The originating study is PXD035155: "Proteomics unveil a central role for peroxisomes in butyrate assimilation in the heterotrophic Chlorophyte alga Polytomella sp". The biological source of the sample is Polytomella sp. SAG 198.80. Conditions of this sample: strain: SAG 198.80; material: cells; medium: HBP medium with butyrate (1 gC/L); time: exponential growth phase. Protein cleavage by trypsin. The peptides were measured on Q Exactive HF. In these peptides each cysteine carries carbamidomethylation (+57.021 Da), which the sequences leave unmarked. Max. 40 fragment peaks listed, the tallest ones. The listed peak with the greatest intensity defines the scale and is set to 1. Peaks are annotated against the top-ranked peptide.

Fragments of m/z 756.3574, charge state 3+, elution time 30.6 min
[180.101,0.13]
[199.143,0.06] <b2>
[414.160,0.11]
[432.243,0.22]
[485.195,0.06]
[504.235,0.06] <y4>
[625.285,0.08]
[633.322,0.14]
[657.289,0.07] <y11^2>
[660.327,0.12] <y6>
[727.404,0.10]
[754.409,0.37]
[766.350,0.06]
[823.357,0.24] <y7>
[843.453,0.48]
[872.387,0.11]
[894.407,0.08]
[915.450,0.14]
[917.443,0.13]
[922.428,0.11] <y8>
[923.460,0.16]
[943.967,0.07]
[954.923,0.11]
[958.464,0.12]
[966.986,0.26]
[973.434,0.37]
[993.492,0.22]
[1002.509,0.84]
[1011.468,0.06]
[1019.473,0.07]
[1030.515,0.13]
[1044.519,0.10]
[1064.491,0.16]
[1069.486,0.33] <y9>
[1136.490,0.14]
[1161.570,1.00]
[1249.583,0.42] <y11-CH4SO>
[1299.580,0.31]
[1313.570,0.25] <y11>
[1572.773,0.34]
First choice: VVISAPSNDAPM[Oxidation]FVM[Dioxidation]GVNNEK
Assignment confidence: weak, 40%
Other contenders: other (weak, 60%)